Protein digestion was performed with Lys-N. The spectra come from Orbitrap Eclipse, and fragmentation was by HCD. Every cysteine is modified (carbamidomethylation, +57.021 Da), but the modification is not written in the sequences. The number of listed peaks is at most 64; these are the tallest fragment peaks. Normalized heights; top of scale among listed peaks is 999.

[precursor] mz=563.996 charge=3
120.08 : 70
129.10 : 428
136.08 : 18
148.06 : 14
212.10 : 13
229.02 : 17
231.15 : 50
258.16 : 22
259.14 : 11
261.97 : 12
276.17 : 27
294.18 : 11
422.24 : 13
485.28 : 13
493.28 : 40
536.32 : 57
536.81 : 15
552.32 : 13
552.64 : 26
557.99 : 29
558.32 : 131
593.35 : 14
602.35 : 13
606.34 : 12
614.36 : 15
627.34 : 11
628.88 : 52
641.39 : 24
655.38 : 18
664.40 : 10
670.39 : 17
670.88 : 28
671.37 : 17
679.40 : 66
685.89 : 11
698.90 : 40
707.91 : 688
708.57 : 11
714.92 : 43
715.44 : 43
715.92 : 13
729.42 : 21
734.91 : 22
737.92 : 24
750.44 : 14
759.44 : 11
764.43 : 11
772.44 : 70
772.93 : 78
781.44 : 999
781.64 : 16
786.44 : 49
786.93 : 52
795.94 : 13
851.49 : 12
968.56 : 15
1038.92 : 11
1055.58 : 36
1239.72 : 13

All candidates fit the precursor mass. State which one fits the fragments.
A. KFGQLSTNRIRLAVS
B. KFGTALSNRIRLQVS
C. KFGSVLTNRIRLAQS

B: KFGTALSNRIRLQVS.

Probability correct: 99%
Ion assignments: 120.08 = Imm-F, 258.16 = b2-18, 259.14 = b2-17, 276.17 = b2, 536.81 = y9^2, 557.99 = precursor-18^3, 558.32 = precursor-17^3, 593.35 = y10^2, 602.35 = y5, 614.36 = b11-17^2, 628.88 = y11^2, 670.39 = y12-18^2, 670.88 = b12-17^2, 679.40 = b12^2, 698.90 = y13-18^2, 707.91 = y13^2, 715.44 = y6, 734.91 = b13-17^2, 772.44 = y14-18^2, 772.93 = y14-17^2, 781.44 = y14^2, 968.56 = y8-17, 1055.58 = y9-17, 1239.72 = y11-17